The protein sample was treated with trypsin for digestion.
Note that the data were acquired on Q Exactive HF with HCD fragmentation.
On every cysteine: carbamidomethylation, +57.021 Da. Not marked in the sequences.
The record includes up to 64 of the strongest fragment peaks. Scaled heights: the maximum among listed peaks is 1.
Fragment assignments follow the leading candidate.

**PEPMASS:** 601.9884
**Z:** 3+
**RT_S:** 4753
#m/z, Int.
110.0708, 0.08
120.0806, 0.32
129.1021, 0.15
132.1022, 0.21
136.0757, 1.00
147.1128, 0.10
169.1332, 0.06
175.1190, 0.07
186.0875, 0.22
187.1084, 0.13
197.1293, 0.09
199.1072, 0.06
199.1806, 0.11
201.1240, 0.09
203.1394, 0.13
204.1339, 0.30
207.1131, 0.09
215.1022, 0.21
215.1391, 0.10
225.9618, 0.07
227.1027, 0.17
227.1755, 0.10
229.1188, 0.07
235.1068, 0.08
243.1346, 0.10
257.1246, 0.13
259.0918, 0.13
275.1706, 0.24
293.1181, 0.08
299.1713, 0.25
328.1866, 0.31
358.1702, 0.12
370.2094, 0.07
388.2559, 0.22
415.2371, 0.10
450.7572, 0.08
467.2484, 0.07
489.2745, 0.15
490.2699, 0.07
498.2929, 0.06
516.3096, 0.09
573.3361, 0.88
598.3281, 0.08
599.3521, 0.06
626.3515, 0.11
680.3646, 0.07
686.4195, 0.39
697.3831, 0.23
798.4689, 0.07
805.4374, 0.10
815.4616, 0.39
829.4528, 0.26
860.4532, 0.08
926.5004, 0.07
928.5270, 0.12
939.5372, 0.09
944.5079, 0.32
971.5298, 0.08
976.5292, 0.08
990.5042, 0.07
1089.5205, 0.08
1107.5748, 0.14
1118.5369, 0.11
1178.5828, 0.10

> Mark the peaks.
129.1021 y1-H2O; 136.0757 immonium Y; 147.1128 y1; 186.0875 int GQ; 187.1084 a2; 199.1806 int LL-CO; 201.1240 int DL-CO; 204.1339 y2; 207.1131 int AY-CO; 215.1022 b2; 215.1391 int EL-CO; 227.1755 int LL; 229.1188 int DL; 235.1068 int AY; 243.1346 int EL; 257.1246 int GQA; 259.0918 int EE; 275.1706 y3; 299.1713 int LGQ; 328.1866 b3; 370.2094 int LGQA; 388.2559 y4; 498.2929 b5; 516.3096 y5; 573.3361 y6; 626.3515 b6; 680.3646 b7-NH3; 686.4195 y7; 697.3831 b7; 815.4616 y8; 860.4532 b8; 926.5004 y9-H2O; 944.5079 y9; 1107.5748 y10; 1118.5369 b10

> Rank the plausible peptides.
- VDLLGQAYEELGQLAGK	0.99

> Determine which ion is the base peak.
The ion at m/z 136.0757 is immonium Y, corresponding to the immonium ion of tyrosine.

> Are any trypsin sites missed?
No missed sites.

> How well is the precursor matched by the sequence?
Expected m/z 601.9878; deviation +1.1 ppm.